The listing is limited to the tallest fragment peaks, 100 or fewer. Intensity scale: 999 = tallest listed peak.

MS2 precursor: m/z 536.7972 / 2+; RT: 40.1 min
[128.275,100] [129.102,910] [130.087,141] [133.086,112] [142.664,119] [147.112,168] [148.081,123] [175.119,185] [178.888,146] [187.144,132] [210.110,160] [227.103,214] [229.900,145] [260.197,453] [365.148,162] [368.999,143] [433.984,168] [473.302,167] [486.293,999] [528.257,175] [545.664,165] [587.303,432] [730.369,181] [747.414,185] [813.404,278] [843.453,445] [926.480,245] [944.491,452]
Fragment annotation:
* 486.293 = y4
* 129.102 = y1-H2O
* 260.197 = y2
* 944.491 = y8
* 843.453 = y7
* 587.303 = b5
* 813.404 = b7
* 926.480 = b8
* 227.103 = int PE
* 730.369 = y6
* 147.112 = y1
* 130.087 = y1-NH3
Peptide matches:
* KTIEDPEIK | confident
Modifications: none | Elemental formula: C47H81N11O17 | Precursor error: -1.3 ppm | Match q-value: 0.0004 | Source protein: ERBB-3 BINDING PROTEIN 1 (EBP1, Q96327) | Species: Arabidopsis thaliana | Precursor neutral mass: 1071.580 Da

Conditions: Sample organism: Arabidopsis thaliana. Protease for the digest: trypsin. Source instrument: LTQ Orbitrap.